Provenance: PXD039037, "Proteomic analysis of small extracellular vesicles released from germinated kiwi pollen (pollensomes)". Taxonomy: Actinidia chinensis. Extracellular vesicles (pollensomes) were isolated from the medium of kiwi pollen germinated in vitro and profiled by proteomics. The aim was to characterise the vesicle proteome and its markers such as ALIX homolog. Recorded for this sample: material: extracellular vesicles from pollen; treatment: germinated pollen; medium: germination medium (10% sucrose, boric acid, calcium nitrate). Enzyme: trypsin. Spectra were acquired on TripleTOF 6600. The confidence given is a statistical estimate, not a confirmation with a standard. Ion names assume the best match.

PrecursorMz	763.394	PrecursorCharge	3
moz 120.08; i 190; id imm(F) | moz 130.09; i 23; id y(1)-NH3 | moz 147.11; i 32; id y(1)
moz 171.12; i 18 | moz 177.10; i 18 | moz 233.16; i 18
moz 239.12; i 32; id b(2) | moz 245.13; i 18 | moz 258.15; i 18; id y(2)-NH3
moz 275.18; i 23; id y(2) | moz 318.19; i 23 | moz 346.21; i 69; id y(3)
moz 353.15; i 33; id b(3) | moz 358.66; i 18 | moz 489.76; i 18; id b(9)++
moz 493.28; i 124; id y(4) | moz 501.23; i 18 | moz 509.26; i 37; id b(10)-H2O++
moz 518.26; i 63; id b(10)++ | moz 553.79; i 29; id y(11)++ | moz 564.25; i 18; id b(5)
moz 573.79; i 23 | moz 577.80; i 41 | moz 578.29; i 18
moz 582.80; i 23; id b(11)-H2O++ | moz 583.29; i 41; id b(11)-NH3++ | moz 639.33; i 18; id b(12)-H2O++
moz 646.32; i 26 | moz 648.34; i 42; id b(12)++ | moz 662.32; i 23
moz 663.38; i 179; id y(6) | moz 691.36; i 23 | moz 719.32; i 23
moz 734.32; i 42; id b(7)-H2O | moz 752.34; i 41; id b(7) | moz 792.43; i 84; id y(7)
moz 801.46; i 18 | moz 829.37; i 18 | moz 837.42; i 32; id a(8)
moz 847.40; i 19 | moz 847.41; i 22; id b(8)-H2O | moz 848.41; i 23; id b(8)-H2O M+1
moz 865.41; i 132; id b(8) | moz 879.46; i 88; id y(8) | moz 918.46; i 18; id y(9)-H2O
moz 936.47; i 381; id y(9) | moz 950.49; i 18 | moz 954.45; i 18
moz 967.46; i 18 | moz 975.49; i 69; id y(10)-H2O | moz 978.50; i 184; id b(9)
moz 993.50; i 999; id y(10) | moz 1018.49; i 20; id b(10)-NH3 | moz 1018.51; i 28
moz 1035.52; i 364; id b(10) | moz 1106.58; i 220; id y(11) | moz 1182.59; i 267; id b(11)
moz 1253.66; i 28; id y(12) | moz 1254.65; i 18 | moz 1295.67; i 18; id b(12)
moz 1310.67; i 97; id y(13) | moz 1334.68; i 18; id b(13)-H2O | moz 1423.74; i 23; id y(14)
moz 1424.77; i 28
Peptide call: THNPNSTLLGFLGGSEGLFAQK
Confidence: 0.99
Modifications: none
Share of listed intensity explained: 89%
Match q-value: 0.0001
Taxon: Actinidia chinensis
Measured neutral mass: 2287.160 Da
Residues the ladder does not order: T1-H2, P4-N5, S6-T7, G17-L18